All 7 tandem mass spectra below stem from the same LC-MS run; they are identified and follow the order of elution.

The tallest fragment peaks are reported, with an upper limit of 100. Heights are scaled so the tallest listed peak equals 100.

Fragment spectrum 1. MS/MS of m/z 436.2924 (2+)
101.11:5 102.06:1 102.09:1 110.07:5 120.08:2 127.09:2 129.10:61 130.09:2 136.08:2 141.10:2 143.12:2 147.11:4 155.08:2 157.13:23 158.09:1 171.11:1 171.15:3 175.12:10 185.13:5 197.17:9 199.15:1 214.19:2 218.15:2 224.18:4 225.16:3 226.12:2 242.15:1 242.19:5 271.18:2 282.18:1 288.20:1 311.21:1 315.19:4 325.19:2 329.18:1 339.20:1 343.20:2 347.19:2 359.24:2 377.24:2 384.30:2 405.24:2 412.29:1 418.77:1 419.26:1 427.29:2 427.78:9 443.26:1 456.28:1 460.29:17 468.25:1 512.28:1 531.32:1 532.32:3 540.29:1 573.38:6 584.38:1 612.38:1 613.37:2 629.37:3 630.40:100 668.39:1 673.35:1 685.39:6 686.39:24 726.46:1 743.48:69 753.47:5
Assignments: 175.12 y1 +R | 288.20 y2 +I | 359.24 y3 +A | 460.29 y4 +T | 573.38 y5 +I | 630.40 y6 +G | 743.48 y7 +L | 242.19 b2 +KL | 412.29 b4 +GI | 584.38 b6 +TA | 158.09 y1-NH3 | 271.18 y2-NH3 | 443.26 y4-NH3 | 612.38 y6-H2O | 613.37 y6-NH3 | 726.46 y7-NH3 | 224.18 b2-H2O | 225.16 b2-NH3 | 282.18 b3-NH3 | 101.11 a1 | 214.19 a2 | 384.30 a4 | 427.78 p-NH3++ | 143.12 int LG-CO | 171.11 int LG | 343.20 int GITA
Peptide call: KLGITAIR [99%]
Intensity explained: 56% | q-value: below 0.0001 | Protein match: succinate dehydrogenase (frdB, Q726C8) | Organism: Nitratidesulfovibrio vulgaris
Probable second peptide in the scan: AIGPALEAK/2 at m/z 435.26, with 147.11 y1 | 185.13 b2 | 218.15 y2 | 242.15 b3 | 339.20 b4 | 347.19 y3 | 531.32 y5 | 685.39 y7

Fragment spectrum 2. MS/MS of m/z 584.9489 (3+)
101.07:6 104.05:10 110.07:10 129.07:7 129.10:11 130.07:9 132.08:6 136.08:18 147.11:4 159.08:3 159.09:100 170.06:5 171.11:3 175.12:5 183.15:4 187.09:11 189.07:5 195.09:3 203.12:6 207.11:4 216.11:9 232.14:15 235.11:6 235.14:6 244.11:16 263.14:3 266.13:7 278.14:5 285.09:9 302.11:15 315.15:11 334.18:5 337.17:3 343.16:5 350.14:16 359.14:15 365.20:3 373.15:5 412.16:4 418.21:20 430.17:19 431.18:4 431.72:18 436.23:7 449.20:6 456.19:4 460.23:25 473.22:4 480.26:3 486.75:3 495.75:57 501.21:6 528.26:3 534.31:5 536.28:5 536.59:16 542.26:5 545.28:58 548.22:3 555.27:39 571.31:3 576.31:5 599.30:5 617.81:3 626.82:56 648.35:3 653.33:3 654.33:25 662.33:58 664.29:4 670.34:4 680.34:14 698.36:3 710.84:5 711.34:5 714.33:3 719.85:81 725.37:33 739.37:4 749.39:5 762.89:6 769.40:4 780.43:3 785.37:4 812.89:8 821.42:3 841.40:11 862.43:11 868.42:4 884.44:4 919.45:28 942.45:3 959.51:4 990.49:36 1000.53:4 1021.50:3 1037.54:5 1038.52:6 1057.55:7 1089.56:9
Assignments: 175.12 y1 +R | 232.14 y2 +G | 418.21 y4 +GE | 555.27 y5 +H | 278.14 y5++ | 654.33 y6 +V | 725.37 y7 +A | 862.43 y8 +H | 431.72 y8++ | 919.45 y9 +G | 460.23 y9++ | 990.49 y10 +A | 495.75 y10++ | 1089.56 y11 +V | 545.28 y11++ | 626.82 y12++ +Y | 662.33 y13++ +A | 719.85 y14++ +D | 812.89 y15++ +W | 542.26 y15+++ | 841.40 y16++ +G | 129.07 b2 +AG | 315.15 b3 +W | 430.17 b4 +D | 501.21 b5 +A | 486.75 y10-H2O++ | 617.81 y12-H2O++ | 653.33 y13-H2O++ | 710.84 y14-H2O++ | 711.34 y14-NH3++ | 412.16 b4-H2O | 101.07 a2 | 473.22 a5 | 171.11 int VA | 195.09 int GH | 207.11 int AY-CO | 216.11 int GW-CO | 235.11 int AY | 235.14 int YV-CO | 244.11 int GW | 263.14 int YV | 266.13 int AGH | 302.11 int WD | 334.18 int AYV | 337.17 int AGHA | 350.14 int DAY | 359.14 int GWD | 365.20 int VAGH | 373.15 int WDA | 449.20 int DAYV | 110.07 H immonium | 136.08 Y immonium | 159.09 W immonium
Peptide call: AGWDAYVAGHAVHGEGR [99%]
Intensity explained: 79% | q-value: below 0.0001 | Protein match: 7-cyano-7-deazaguanine synthase (queC, Q728E4) | Organism: Nitratidesulfovibrio vulgaris

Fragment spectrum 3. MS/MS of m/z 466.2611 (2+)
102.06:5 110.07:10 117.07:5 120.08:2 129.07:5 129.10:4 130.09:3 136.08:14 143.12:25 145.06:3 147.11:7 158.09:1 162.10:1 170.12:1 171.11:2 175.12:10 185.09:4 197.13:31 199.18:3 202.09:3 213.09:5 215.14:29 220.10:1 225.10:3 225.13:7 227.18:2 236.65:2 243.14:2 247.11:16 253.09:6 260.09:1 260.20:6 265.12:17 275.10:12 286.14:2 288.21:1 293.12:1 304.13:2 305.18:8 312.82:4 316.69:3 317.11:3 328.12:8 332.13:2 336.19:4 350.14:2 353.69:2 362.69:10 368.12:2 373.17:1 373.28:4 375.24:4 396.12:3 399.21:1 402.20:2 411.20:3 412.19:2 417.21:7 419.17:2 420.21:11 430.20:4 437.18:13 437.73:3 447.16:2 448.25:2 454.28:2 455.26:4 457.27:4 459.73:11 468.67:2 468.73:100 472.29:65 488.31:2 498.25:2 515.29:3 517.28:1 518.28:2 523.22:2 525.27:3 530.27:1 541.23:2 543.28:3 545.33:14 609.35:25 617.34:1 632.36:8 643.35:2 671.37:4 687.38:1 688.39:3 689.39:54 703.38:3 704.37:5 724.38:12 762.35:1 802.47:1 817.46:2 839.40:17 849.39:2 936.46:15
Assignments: 147.11 y1 +K | 260.20 y2 +L | 373.28 y3 +L | 488.31 y4 +D | 545.33 y5 +G | 632.36 y6 +S | 316.69 y6++ | 689.39 y7 +G | 802.47 y8 +I | 243.14 b2 +EI | 129.10 y1-H2O | 130.09 y1-NH3 | 671.37 y7-H2O | 336.19 y7-H2O++ | 225.13 b2-H2O | 541.23 b6-H2O | 102.06 a1 | 215.14 a2 | 260.09 int SGD | 286.14 int GDL | 317.11 int GSGD | 373.17 int SGDL
Peptide call: EIGSGDLLK [99%]
Intensity explained: 22% | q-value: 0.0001 | Protein match: Thioredoxin family protein (DVU_1586, Q72BP8) | Organism: Nitratidesulfovibrio vulgaris
Probable second peptide in the scan: EYGIPDDHPSLR/3 at m/z 466.90, with 175.12 y1 | 288.21 y2 | 293.12 b2 | 375.24 y3 | 472.29 y4 | 609.35 y5 | 724.38 y6 | 839.40 y7 | 936.46 y8

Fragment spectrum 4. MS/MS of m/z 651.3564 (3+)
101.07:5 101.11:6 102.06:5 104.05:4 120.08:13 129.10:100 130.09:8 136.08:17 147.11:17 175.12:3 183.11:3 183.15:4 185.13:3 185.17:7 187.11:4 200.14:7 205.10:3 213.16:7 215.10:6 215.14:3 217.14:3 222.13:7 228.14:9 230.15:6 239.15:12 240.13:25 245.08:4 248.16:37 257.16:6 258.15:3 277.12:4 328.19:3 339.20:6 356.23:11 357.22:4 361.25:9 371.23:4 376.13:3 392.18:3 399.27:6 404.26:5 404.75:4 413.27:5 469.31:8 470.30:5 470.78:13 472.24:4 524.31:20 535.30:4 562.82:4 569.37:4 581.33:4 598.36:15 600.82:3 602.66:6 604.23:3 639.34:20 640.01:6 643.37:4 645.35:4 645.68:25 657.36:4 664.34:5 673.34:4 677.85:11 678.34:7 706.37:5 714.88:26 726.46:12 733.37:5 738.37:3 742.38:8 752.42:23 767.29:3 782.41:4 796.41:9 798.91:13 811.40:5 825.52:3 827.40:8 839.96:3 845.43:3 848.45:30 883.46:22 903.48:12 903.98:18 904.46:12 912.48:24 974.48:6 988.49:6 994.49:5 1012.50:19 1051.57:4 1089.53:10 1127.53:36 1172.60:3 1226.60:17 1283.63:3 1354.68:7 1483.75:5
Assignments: 147.11 y1 +K | 248.16 y2 +T | 361.25 y3 +I | 524.31 y4 +Y | 639.34 y5 +D | 752.42 y6 +L | 883.46 y7 +M | 1012.50 y8 +E | 1127.53 y9 +D | 1226.60 y10 +V | 677.85 y11++ +K | 1483.75 y12 +E | 742.38 y12++ | 798.91 y13++ +I | 848.45 y14++ +V | 912.48 y15++ +Q | 257.16 b2 +KQ | 356.23 b3 +V | 469.31 b4 +I | 598.36 b5 +E | 726.46 b6 +K | 825.52 b7 +V | 413.27 b7++ | 470.78 b8++ +D | 535.30 b9++ +E | 600.82 b10++ +M | 657.36 b11++ +L | 714.88 b12++ +D | 796.41 b13++ +Y | 903.48 b15++ +IT | 129.10 y1-H2O | 130.09 y1-NH3 | 230.15 y2-H2O | 994.49 y8-H2O | 733.37 y12-H2O++ | 903.98 y15-NH3++ | 239.15 b2-H2O | 240.13 b2-NH3 | 339.20 b3-NH3 | 581.33 b5-NH3 | 404.26 b7-H2O++ | 404.75 b7-NH3++ | 1051.57 b9-H2O | 706.37 b12-NH3++ | 101.11 a1 | 645.35 p-H2O+++ | 645.68 p-NH3+++ | 185.17 int VI-CO | 187.11 int VD-CO | 200.14 int QV-CO | 213.16 int VI | 215.10 int VD | 215.14 int IT | 228.14 int QV | 245.08 int DE | 258.15 int EK | 371.23 int IEK | 392.18 int LDY | 470.30 int VIEK | 472.24 int EKVD | 101.07 Q immonium | 102.06 E immonium | 104.05 M immonium | 136.08 Y immonium
Peptide call: KQVIEKVDEMLDYITK [99%]
Intensity explained: 81% | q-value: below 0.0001 | Protein match: 2,3-bisphosphoglycerate-independent phosphoglycerate mutase (apgM, Q6LXB3) | Organism: Methanococcus maripaludis

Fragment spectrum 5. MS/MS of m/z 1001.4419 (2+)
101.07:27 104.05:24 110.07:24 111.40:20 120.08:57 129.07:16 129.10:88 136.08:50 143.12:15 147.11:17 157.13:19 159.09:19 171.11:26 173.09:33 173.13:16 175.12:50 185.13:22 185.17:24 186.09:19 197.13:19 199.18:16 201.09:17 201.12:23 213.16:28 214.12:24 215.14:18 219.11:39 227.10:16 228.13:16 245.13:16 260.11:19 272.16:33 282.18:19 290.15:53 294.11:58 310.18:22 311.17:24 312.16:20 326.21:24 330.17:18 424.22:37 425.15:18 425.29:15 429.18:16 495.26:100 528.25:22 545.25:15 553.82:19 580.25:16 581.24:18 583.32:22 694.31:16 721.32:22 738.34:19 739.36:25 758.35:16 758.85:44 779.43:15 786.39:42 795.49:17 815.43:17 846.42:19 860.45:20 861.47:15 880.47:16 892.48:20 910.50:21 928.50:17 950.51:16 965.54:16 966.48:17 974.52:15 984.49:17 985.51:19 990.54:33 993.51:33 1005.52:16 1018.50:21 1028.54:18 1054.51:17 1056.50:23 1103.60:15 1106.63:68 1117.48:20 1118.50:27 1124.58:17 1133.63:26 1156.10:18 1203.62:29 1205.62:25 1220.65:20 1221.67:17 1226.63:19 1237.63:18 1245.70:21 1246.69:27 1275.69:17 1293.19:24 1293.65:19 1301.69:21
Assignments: 294.11 y2 +M[+15.9949]Q | 425.15 y3 +M | 1117.48 y9 | 310.18 b3 +[-17.0265]-QVV | 424.22 b4 +N | 495.26 b5 +A | 738.34 b7 +QD | 129.07 y1-H2O | 721.32 b7-NH3 | 282.18 a3 | 101.07 Q immonium | 104.05 M immonium | 120.08 F immonium | 136.08 Y immonium
Peptide call: [-17.0265]-QVVNAQDFPYFGDLMM[+15.9949]Q [90%]
Intensity explained: 20% | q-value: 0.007 | Protein match: Oligopeptide/dipeptide ABC transporter, periplasmic oligopeptide/dipeptide-binding protein (DVU_0169, Q72FP4) | Organism: Nitratidesulfovibrio vulgaris

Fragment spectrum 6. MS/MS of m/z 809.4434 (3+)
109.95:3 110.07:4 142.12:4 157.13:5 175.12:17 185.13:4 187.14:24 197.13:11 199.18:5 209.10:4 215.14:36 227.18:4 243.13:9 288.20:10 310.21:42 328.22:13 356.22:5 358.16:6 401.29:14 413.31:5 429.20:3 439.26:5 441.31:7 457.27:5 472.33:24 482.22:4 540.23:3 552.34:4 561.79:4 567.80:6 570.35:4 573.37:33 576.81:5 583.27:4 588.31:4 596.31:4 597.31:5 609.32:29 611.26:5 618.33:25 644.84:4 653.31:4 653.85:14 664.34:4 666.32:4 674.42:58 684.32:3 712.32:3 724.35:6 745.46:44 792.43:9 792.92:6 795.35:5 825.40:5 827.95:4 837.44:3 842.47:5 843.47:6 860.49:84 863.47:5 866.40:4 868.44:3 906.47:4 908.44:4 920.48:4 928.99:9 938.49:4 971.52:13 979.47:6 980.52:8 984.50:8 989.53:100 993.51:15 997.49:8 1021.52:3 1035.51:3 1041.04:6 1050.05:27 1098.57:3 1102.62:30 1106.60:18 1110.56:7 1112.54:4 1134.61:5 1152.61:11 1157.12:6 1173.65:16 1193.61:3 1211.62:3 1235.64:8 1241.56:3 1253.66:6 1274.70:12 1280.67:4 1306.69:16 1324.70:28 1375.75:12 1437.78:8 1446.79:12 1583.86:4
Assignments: 175.12 y1 +R | 288.20 y2 +I | 401.29 y3 +L | 472.33 y4 +A | 573.37 y5 +T | 674.42 y6 +T | 745.46 y7 +A | 860.49 y8 +D | 989.53 y9 +E | 1102.62 y10 +I | 1173.65 y11 +A | 1274.70 y12 +T | 1375.75 y13 +T | 1446.79 y14 +A | 1583.86 y15 +H | 792.43 y15++ | 827.95 y16++ +A | 863.47 y17++ +A | 928.99 y18++ +M | 993.51 y19++ +E | 1050.05 y20++ +L | 1106.60 y21++ +I | 1157.12 y22++ +T | 215.14 b2 +LT | 328.22 b3 +I | 441.31 b4 +L | 570.35 b5 +E | 843.47 b8 +MAA | 1152.61 b11 +HAT | 576.81 b11++ | 1253.66 b12 +T | 1324.70 b13 +A | 1437.78 b14 +I | 842.47 y8-H2O | 971.52 y9-H2O | 984.50 y19-H2O++ | 1041.04 y20-H2O++ | 197.13 b2-H2O | 310.21 b3-H2O | 552.34 b5-H2O | 1134.61 b11-H2O | 567.80 b11-H2O++ | 1235.64 b12-H2O | 618.33 b12-H2O++ | 1306.69 b13-H2O | 653.85 b13-H2O++ | 187.14 a2 | 413.31 a4 | 157.13 int AI-CO | 185.13 int AI | 199.18 int IL-CO | 209.10 int AH | 227.18 int IL | 243.13 int LE | 356.22 int ILE | 358.16 int IED | 429.20 int AIED | 457.27 int TILE | 110.07 H immonium
Peptide call: LTILEMAAHATTAIEDATTALIR [99%]
Intensity explained: 82% | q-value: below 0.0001 | Protein match: Phosphate-specific transport system accessory protein PhoU (phoU, Q72D45) | Organism: Nitratidesulfovibrio vulgaris

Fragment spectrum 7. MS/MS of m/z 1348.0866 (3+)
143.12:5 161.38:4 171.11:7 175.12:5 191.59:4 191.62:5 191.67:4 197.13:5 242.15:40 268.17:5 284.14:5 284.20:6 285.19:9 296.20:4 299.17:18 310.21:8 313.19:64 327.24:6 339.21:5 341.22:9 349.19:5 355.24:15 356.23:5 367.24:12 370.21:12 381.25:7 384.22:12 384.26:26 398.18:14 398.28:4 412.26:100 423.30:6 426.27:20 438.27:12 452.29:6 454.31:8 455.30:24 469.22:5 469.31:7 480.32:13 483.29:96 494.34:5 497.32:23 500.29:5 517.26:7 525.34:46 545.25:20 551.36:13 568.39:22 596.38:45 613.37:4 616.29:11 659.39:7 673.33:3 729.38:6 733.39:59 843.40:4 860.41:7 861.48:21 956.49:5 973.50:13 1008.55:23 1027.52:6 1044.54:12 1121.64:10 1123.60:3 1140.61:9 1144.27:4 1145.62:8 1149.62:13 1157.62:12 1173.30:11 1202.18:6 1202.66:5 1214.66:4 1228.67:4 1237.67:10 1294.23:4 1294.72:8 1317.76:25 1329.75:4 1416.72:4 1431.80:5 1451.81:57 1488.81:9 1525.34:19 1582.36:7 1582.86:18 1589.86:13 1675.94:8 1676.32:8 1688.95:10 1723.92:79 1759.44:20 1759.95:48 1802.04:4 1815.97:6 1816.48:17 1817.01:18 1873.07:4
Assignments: 175.12 y1 +R | 349.19 y3 +SS | 733.39 y7 | 861.48 y8 +K | 1008.55 y9 +F | 1121.64 y10 +I | 1317.76 y12 +PV | 659.39 y12++ | 1431.80 y13 +N | 1488.81 y14 +G | 1589.86 y15 +T | 1688.95 y16 +V | 1802.04 y17 +I | 1873.07 y18 +A | 1145.62 y23++ | 1294.23 y26++ +IAI | 1329.75 y27++ +A | 1451.81 y29++ +PF | 1525.34 y30++ +F | 1582.36 y31++ +N | 1723.92 y33++ +PW | 1759.44 y34++ +A | 1815.97 y35++ +I | 171.11 b2 +GI | 242.15 b3 +A | 313.19 b4 +A | 412.26 b5 +V | 525.34 b6 +I | 596.38 b7 +A | 1140.61 b11 | 1237.67 b12 +P | 1228.67 y25-H2O++ | 1123.60 b11-NH3 | 143.12 a2 | 285.19 a4 | 384.26 a5 | 568.39 a7 | 197.13 int PV | 284.14 int PW | 284.20 int AVI | 310.21 int PVI | 355.24 int IAAV | 381.25 int VIAP | 398.18 int PWN | 469.22 int APWN | 500.29 int PFAIA | 545.25 int PWNF | 613.37 int PFAIAI | 1294.72 y26++ M+1 | 1582.86 y31++ M+1 | 1759.95 y34++ M+1 | 1816.48 y35++ M+1
Peptide call: GIAAVIAPWNFPFAIAIGMASAAIVTGNPVIFKPSSISSR [99%]
Intensity explained: 66% | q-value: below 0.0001 | Protein match: L-glutamate gamma-semialdehyde dehydrogenase (putA, Q725V6) | Organism: Nitratidesulfovibrio vulgaris

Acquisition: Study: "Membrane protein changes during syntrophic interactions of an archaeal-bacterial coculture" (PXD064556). The study covers Nitratidesulfovibrio vulgaris str. Hildenborough and Methanococcus maripaludis S2. Sample conditions: material: whole cells; medium: CCMA medium, anaerobic, 37 °C; time: stationary phase. The proteins were cleaved with trypsin. The mass spectrometer used was Orbitrap Exploris 480, with HCD as the fragmentation method.